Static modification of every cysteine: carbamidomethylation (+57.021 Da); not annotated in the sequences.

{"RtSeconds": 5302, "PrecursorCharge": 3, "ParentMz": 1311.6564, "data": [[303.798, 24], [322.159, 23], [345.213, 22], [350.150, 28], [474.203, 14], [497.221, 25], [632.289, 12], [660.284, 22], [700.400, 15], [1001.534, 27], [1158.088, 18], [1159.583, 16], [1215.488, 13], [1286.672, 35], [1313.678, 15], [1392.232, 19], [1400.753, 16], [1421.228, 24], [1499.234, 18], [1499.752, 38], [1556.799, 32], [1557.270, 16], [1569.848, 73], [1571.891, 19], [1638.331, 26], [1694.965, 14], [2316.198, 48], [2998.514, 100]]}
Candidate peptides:
  WYFYYLGTGPEAGLPYGANKDGIIWVATEGALNTPK - strong, 90%
Modified residues: none
Chemical formula: C187H266N42O52
Calculated mass: 3931.9461 Da
Explained intensity: 42%
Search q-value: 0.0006
Neutral mass: 3931.947 Da
Fragment matches: 345.213 (y3+), 700.400 (y7+), 1001.534 (y10+), 1286.672 (y12+), 1569.848 (y15+), 1158.088 (y22++), 350.150 (b2+), 497.221 (b3+), 660.284 (b4+), 322.159 (a2+), 632.289 (a4+), 474.203 (internal-YFY)

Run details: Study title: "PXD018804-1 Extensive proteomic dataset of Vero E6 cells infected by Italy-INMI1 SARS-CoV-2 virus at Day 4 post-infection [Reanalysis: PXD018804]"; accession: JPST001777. Proteomic profiling of Vero E6 cells infected with the SARS-CoV-2 isolate Italy-INMI1, aimed at defining viral peptides suitable for detection. Cells were harvested 4 days after infection at a multiplicity of infection of 0.01. Recorded for this sample: organism: Chlorocebus sabaeus and SARS-CoV-2; strain: Vero E6 cells; virus isolate Italy-INMI1; material: cells; treatment: SARS-CoV-2 infection; dose: multiplicity of infection 0.01; time: 4 days post-infection. Digestion protease: trypsin. Acquisition instrument: Q Exactive HF.